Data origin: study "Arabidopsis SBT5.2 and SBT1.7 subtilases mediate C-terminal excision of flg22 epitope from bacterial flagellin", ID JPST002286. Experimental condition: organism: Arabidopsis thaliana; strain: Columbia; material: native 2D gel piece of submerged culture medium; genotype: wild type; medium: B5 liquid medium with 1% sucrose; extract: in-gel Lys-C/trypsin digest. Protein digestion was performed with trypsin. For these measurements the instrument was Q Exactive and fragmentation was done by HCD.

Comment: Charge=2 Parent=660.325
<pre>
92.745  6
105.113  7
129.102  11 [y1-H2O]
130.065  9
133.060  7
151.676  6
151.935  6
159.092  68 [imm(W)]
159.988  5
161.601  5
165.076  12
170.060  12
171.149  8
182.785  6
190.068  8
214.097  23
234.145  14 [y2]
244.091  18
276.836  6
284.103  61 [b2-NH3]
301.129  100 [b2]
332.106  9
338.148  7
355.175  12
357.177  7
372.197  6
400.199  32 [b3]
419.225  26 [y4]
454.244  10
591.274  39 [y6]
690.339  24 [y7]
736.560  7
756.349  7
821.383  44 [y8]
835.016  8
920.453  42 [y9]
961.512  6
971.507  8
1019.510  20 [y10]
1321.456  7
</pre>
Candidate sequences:
- WNVVMVGDGQSK, probability 0.99
Mods: none; Formula: C57H90N16O18S; Share of listed intensity explained: 67%; Bonds covered: 7 of 11; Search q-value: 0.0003; Precursor neutral mass: 1318.635 Da; Residues the ladder does not order: W1-N2, G7-D8, G9-Q10, S11-K12